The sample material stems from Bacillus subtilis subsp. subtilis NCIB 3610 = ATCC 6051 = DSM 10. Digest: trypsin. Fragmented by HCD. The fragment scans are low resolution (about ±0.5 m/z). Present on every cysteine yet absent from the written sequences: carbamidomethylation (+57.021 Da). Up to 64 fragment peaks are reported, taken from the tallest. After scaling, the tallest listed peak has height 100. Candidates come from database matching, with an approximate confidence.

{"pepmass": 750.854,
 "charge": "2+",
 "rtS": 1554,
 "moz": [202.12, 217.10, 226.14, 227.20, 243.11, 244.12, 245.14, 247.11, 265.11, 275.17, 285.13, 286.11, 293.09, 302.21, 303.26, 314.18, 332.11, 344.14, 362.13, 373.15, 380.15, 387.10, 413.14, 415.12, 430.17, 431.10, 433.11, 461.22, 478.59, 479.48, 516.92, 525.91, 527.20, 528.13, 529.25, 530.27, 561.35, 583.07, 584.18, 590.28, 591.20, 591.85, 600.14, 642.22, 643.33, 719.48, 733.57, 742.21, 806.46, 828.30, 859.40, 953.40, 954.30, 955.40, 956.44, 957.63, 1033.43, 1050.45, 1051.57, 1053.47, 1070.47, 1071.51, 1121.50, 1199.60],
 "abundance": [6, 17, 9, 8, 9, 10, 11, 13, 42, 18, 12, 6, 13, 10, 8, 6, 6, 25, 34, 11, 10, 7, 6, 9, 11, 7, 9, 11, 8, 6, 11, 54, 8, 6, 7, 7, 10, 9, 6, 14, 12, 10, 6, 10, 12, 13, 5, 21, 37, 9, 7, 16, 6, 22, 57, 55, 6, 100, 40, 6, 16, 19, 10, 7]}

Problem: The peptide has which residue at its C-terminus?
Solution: R, that is, arginine.

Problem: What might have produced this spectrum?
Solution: EYSAPFSEEASKR
Est. probability: 99%

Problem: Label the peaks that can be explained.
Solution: {"461.22": "y(4)", "590.28": "y(5)", "719.48": "y(6)", "806.46": "y(7)", "953.40": "y(8)", "1050.45": "y(9)", "525.91": "y(9)++", "1121.50": "y(10)", "561.35": "y(10)++", "293.09": "b(2)", "380.15": "b(3)", "285.13": "y(2)-H2O", "373.15": "y(3)-NH3", "1033.43": "y(9)-NH3", "275.17": "b(2)-H2O", "362.13": "b(3)-H2O", "433.11": "b(4)-H2O", "530.27": "b(5)-H2O", "265.11": "a(2)", "954.30": "y(8) M+1", "1051.57": "y(9) M+1"}